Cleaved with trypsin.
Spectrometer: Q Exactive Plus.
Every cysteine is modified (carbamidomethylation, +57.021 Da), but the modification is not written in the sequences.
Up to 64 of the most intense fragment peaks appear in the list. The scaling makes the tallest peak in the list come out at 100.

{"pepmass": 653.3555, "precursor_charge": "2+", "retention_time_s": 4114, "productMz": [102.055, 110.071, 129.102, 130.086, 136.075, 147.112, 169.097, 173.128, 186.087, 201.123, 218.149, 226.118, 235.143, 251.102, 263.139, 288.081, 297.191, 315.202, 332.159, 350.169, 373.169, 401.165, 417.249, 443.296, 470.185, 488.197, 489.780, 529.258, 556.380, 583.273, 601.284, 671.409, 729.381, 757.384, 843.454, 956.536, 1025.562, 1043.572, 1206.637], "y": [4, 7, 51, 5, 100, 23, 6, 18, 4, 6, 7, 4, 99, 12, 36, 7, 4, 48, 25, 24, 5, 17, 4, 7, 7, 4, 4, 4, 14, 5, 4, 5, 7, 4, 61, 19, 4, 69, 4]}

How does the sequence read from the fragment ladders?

A precursor at m/z 653.3555 with charge 2+ means a neutral mass of 1304.696 Da.

y-ion ladder, read starting at the C-terminus, from H2O plus a proton (19.018):
y1 147.112: +128.094 = K
y2 218.149: +71.037 = A
y3 315.202: +97.053 = P
y4 443.296: +128.094 = K
y5 556.380: +113.084 = L/I
y6 671.409: +115.029 = D
y8 843.454: +172.045 = possibly D + G
y9 956.536: +113.082 = L/I
y10 1043.572: +87.036 = S
y11 1206.637: +163.065 = Y
From the final y ion to the full peptide (MH+): 99.07 = V

We read the b series from the N-terminus, starting from a proton (1.007):
b2 263.139: +262.132 = possibly V + Y
b3 350.169: +87.030 = S

Sequence with mass gaps: VYSL<gap 172.045>DLKPAK. Mass does not tell L from I, so L stands for either.

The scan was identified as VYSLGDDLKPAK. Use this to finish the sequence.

172.045: GD, 172.048 by calculation
Its calculated mass is 1304.698 Da, and the precursor gives 1304.696.

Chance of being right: 99%
Peak identities:
| m/z | ion |
|---|---|
| 136.075 | imm Y |
| 235.143 | a2 |
| 1043.572 | y10 |
| 843.454 | y8 |
| 129.102 | y1-18 |
| 315.202 | y3 |
| 263.139 | b2 |
| 332.159 | b3-18 |
| 350.169 | b3 |
| 147.112 | y1 |
| 956.536 | y9 |
| 401.165 | internal LGDD |
| 556.380 | y5 |
| 251.102 | internal YS |
| 443.296 | y4 |
| 288.081 | internal GDD |
| 218.149 | y2 |
| 201.123 | y2-17 |
| 169.097 | internal PA |
| 671.409 | y6 |
| 130.086 | y1-17 |
| 373.169 | internal SLGD |
| 297.191 | y3-18 |
| 1206.637 | y11 |
| 1025.562 | y10-18 |